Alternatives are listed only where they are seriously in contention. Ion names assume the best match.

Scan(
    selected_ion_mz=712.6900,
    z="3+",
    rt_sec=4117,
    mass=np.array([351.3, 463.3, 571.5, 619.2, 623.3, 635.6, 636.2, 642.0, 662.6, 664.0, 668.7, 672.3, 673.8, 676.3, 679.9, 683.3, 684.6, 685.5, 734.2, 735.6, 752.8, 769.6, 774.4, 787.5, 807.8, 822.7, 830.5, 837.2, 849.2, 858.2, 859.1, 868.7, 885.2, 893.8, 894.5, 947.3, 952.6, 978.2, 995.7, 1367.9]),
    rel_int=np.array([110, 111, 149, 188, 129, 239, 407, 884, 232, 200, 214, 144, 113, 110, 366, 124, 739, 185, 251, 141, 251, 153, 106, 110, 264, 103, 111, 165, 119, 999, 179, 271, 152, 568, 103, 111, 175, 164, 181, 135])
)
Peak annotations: 463.3 [y8++] | 571.5 [y10++] | 636.2 [y11++] | 684.6 [y12++] | 734.2 [y13++] | 807.8 [y14++] | 858.2 [y15++] | 893.8 [y16++] | 679.9 [y18+++] | 351.3 [b3+] | 769.6 [b7+] | 995.7 [b18++] | 642.0 [b12++ or y17+++]
What it could be:
#1 VNHATFVPETDAYRGMISK (near certain)
Formula: C94H146N26O29S; Intensity explained: 55%; Bond coverage: 10 of 18; From protein: Large ribosomal subunit protein uL30 (rpl30, A0A8T5CUY6); Protein's organism: Haloferax volcanii; Observed mass: 2135.048 Da; Residues whose order the peaks leave open: N2-H3, T10-D11, A12-S18

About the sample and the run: organism=Haloferax volcanii. The sample: material: cytoplasmic extract, nickel affinity eluate; extract: His6-tag co-affinity isolation, tryptic digest. Digestion protease: trypsin. Spectra from LTQ Orbitrap Velos, fragmentation method CID. Expect fragment mass errors of up to 0.5 m/z.